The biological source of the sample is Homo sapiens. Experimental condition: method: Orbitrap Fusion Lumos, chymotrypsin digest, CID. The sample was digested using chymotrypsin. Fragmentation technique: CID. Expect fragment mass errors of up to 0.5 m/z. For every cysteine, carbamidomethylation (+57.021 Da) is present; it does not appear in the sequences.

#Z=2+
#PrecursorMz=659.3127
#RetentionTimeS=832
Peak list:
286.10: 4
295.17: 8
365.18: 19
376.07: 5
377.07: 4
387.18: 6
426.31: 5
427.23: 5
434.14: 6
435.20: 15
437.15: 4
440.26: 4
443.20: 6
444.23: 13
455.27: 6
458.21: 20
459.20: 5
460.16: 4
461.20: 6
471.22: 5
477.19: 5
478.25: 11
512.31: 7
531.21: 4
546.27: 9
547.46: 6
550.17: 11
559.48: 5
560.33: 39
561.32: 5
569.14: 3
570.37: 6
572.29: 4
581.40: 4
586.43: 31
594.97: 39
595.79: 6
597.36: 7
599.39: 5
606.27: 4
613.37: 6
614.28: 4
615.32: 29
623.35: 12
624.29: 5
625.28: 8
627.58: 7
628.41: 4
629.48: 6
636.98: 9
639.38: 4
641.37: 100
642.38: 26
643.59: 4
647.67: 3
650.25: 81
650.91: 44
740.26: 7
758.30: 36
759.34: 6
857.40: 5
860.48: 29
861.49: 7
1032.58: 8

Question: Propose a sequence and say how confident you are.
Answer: ERGDGQDVSARQ
Match confidence: 0.99
Alternatives: none in contention

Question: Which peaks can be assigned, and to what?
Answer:
- y4+, 461.20
- y5+, 560.33
- y8+, 860.48
- y10+, 1032.58
- y11++, 594.97
- b4+, 458.21
- b7+, 758.30
- b8+, 857.40
- b11++, 586.43
- y4-H2O+, 443.20
- y4-NH3+, 444.23
- b4-H2O+, 440.26
- b6-H2O+, 625.28
- b7-H2O+, 740.26
- a6+, 615.32
- parent-H2O++, 650.25
- b4+ iso1, 459.20
- y5+ iso1, 561.32
- b7+ iso1, 759.34
- y8+ iso1, 861.49

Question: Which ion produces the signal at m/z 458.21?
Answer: That's b4+ at m/z 458.21, in other words the first 4 residues (ERGD), charge 1+.

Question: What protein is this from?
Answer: Atrial natriuretic peptide receptor 1 (NPR1, P16066), residues 293 to 304.

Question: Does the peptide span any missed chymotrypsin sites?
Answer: None were missed.

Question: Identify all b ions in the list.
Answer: b4, b7, b8 and b11.